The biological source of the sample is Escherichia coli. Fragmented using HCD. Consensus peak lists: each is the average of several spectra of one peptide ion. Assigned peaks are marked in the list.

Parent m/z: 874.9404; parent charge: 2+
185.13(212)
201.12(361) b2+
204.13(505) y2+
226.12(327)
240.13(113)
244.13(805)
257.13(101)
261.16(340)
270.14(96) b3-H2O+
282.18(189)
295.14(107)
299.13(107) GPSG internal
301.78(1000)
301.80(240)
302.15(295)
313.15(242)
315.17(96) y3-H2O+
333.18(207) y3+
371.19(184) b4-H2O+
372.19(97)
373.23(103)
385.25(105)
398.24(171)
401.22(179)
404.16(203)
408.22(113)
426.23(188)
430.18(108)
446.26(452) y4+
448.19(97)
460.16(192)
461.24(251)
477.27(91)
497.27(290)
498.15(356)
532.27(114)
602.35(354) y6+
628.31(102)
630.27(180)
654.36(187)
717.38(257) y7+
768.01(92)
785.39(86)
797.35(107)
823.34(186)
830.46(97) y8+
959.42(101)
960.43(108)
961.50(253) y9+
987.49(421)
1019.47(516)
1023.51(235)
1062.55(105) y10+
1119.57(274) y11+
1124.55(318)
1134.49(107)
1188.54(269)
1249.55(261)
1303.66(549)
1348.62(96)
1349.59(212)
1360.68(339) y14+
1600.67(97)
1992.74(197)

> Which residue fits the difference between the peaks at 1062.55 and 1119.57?
Gap of 57.02 observed, consistent with residue mass 57.02 for glycine (G).

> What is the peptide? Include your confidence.
SLSTGPSGTMLDGVLEGK (0.99)

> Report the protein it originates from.
Uncharacterized HTH-type transcriptional regulator YneJ (yneJ, P77309), residues 121 to 138.